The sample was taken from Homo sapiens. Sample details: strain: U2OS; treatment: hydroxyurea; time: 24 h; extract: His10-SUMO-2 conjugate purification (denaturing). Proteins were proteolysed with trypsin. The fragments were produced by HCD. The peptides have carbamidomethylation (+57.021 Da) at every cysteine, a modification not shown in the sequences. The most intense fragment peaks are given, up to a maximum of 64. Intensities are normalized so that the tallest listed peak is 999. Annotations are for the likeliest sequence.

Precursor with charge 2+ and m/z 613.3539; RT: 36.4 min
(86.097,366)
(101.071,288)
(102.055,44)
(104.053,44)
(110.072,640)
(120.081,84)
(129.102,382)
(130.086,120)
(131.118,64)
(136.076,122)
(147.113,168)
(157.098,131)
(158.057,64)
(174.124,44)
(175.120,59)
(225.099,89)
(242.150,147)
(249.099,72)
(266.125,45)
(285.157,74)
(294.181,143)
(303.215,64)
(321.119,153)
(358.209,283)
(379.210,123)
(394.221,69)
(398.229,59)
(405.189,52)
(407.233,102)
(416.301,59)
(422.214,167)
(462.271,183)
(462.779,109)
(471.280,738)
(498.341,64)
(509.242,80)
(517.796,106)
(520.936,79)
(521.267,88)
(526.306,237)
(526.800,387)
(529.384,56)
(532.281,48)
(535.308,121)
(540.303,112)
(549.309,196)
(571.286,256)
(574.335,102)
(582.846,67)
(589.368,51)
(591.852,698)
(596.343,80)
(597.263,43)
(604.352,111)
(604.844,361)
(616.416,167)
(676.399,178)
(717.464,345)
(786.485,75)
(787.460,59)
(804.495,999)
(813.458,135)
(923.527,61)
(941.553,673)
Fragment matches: 147.113: y1 +K, 303.215: y2 +R, 416.301: y3 +L, 529.384: y4 +I, 616.416: y5 +S, 717.464: y6 +T, 804.495: y7 +S, 941.553: y8 +H, 471.280: y8^2+, 535.308: y9^2+ +Q, 157.098: b1 +[+43.0058]-L, 285.157: b2 +Q, 422.214: b3 +H, 509.242: b4 +S, 540.303: b9^2+, 130.086: y1-NH3, 786.485: y7-H2O, 462.271: y8-H2O^2+, 526.306: y9-H2O^2+, 526.800: y9-NH3^2+, 405.189: b3-NH3, 129.102: a1, 394.221: a3, 604.352: parent-H2O^2+, 604.844: parent-NH3^2+, 225.099: HS internal, 266.125: QH internal, 86.097: immonium L/I, 101.071: immonium Q, 110.072: immonium H
Candidate: [+43.0058]-LQHSTSILRK
Estimated confidence: almost certain
Modified residues: carbamylation on the N-terminus; Chemical formula: C52H92N18O16; Calculated monoisotopic mass: 1224.6939 Da; Precursor mass error: -0.5 ppm; Explained intensity: 65%; Bond coverage: 9 of 9; Protein: IQ motif and SEC7 domain-containing protein 1 (IQSEC1, Q6DN90); Species: Homo sapiens; Precursor neutral mass: 1224.693 Da; Residues whose order the peaks leave open: none